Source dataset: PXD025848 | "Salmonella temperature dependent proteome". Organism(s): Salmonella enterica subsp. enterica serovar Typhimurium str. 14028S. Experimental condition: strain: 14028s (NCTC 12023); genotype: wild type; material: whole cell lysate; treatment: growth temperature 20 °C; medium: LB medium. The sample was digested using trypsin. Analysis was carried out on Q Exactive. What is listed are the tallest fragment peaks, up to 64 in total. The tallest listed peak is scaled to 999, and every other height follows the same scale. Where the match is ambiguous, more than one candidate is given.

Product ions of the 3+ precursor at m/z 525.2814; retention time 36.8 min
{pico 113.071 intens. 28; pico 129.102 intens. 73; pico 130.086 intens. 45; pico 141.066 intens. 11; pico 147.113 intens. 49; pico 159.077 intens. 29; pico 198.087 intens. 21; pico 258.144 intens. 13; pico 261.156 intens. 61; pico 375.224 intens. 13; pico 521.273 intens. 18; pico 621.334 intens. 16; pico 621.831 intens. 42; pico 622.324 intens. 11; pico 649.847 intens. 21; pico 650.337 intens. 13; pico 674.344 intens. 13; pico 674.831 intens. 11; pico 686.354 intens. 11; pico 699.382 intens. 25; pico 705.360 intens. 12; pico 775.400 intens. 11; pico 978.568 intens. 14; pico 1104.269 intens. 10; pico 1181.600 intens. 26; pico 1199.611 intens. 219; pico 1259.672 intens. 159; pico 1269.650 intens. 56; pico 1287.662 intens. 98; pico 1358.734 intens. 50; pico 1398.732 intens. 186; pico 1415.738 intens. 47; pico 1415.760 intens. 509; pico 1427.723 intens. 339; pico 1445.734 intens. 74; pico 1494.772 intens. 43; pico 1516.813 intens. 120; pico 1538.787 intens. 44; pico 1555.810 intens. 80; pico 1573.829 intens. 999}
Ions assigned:
m/z 147.113: y1
m/z 375.224: y3
m/z 775.400: y6
m/z 1259.672: y11
m/z 1358.734: y12
m/z 1415.760: y13
m/z 1516.813: y14
m/z 159.077: b2
m/z 1199.611: b12
m/z 649.847: b13++
m/z 1427.723: b14
m/z 129.102: y1-H2O
m/z 130.086: y1-NH3
m/z 258.144: y2-H2O
m/z 621.334: y11-H2O++
m/z 621.831: y11-NH3++
m/z 1398.732: y13-NH3
m/z 699.382: y13-H2O++
m/z 141.066: b2-H2O
m/z 198.087: b3-H2O
m/z 1181.600: b12-H2O
m/z 705.360: b14-H2O++
m/z 1573.829: parent
Peptide: GTGVGGRLTREDVEK, 0.50 or GTGVGGRITREDVEK, 0.50